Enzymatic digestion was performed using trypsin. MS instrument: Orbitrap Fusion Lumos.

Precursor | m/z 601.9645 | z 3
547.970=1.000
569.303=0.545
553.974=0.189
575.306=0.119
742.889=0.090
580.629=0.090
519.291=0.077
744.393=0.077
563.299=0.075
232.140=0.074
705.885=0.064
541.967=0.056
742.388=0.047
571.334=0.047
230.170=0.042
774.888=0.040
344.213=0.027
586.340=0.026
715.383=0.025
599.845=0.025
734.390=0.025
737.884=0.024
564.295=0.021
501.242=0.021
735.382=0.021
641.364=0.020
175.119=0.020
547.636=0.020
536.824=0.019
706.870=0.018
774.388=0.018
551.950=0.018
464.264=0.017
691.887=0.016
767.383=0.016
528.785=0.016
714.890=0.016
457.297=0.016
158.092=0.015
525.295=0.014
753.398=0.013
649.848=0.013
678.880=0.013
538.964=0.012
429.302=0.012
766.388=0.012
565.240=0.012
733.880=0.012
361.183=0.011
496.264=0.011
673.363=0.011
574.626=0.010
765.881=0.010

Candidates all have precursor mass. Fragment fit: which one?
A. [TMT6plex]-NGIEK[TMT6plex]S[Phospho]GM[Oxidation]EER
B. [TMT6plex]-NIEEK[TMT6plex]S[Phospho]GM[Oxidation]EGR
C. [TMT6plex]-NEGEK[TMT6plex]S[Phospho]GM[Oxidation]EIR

Answer: B
The b and y ions that match come to 2 for A, 9 for B and 2 for C.

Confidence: almost certain, 99%
Fragment ions:
  175.119 y1
  232.140 y2
  361.183 y3
  565.240 y5
  344.213 b1
  457.297 b2
  586.340 b3
  715.383 b4
  536.824 b5(2+)
  158.092 y1-NH3
  501.242 y5-CH4SO
  496.264 y7-H3PO4(2+)
  571.334 b6-H3PO4(2+)
  599.845 b7-H3PO4(2+)
  673.363 b8-H3PO4(2+)
  737.884 b9-H3PO4(2+)
  766.388 b10-H3PO4(2+)
  429.302 a2
  569.303 precursor-H3PO4(3+)
  580.629 precursor-CH4SO(3+)
  230.170 cleaved tag